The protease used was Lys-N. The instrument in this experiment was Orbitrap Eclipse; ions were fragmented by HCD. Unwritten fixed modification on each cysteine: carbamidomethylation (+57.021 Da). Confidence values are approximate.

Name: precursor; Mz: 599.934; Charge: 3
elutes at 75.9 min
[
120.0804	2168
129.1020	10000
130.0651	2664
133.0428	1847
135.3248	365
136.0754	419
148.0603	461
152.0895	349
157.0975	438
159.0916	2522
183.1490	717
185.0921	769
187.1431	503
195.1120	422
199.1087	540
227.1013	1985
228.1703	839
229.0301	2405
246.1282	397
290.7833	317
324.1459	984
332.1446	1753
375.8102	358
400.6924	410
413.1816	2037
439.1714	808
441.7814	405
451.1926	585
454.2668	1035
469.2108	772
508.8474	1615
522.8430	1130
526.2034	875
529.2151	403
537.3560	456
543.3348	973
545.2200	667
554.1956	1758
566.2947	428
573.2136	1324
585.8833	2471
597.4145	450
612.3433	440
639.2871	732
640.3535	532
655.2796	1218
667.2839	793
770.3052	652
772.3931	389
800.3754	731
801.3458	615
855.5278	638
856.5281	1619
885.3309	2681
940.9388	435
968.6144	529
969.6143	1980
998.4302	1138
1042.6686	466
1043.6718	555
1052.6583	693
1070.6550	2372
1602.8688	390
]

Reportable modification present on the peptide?
No, none.

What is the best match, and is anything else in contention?
1. KVPEWCLDDWHPSE - 99%

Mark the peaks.
ion	m/z
y1	148.0603
y3	332.1446
y4	469.2108
y5	655.2796
y6	770.3052
y7	885.3309
y8	998.4302
b2	228.1703
b4	454.2668
b5	640.3535
b6	800.3754
b6(2+)	400.6924
y4-H2O	451.1926
internal-PEW	413.1816
internal-DWH	439.1714
internal-DDWH	554.1956
internal-PEWC	573.2136
immonium C(cam)	133.0428
immonium W	159.0916

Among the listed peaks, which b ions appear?
b2, b4, b5 and b6.